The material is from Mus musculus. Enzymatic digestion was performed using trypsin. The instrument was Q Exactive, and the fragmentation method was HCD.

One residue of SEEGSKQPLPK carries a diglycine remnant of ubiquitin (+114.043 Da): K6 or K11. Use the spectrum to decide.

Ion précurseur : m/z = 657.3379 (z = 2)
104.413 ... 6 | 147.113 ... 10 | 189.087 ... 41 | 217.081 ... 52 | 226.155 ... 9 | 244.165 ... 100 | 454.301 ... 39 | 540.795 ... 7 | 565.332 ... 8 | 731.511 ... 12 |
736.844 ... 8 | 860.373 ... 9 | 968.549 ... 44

When tested against y1 at 147.113, y2 at 244.165 and y4 at 454.301, the placement at K6 holds and the placement at K11 does not. The modified site is K6, giving SEEGSK(gg)QPLPK.

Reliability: high, 99%
Peak assignments: y2 244.165, b2 217.081, y8 968.549, a2 189.087, y4 454.301, y1 147.113, b7 860.373, y2-18 226.155, y5-17 565.332